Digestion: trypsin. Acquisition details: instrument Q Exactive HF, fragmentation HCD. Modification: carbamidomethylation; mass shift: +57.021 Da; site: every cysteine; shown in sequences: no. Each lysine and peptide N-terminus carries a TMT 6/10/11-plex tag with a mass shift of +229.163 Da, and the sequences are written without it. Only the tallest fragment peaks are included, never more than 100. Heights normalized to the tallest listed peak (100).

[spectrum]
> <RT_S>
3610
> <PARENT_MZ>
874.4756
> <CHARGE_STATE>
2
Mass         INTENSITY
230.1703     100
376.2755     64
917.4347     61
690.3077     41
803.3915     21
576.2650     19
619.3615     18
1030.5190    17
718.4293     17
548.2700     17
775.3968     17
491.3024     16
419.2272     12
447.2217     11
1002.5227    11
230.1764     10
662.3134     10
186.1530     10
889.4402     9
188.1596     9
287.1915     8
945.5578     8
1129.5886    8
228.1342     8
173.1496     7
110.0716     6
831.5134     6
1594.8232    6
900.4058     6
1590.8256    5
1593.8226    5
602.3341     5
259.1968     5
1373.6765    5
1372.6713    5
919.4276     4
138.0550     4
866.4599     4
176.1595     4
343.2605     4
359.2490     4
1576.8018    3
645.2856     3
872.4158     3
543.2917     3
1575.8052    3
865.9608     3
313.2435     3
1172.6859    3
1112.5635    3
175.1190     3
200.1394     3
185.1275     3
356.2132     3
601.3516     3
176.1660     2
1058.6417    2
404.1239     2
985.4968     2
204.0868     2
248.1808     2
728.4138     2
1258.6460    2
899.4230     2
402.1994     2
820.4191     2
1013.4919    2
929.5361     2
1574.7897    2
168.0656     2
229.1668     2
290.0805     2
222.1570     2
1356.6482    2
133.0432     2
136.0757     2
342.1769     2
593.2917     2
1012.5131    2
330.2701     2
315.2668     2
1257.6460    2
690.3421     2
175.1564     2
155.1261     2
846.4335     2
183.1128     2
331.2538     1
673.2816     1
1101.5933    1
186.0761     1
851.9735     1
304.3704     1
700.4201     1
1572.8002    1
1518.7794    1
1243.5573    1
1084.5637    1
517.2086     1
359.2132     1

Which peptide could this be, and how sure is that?
* GCENLNIVQDK - 99%

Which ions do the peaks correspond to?
376.28	y1
491.30	y2
619.36	y3
718.43	y4
831.51	y5
945.56	y6
1058.64	y7
1172.69	y8
287.19	b1
447.22	b2
576.27	b3
690.31	b4
803.39	b5
917.43	b6
1030.52	b7
1129.59	b8
1257.65	b9
1372.67	b10
359.25	y1-NH3
601.35	y3-H2O
602.33	y3-NH3
700.42	y4-H2O
673.28	b4-NH3
899.42	b6-H2O
900.41	b6-NH3
1012.51	b7-H2O
1013.49	b7-NH3
1112.56	b8-NH3
259.20	a1
419.23	a2
548.27	a3
662.31	a4
775.40	a5
889.44	a6
1002.52	a7
1101.59	a8
865.96	precursor-NH3(2+)
200.14	internal-NL-CO
228.13	internal-NL
290.08	internal-CE
342.18	internal-NLN
404.12	internal-CEN
517.21	internal-CENL
133.04	immonium C(cam)
230.17	whole tag
866.46	precursor-NH3(2+) M+1
1258.65	b9 M+1
1373.68	b10 M+1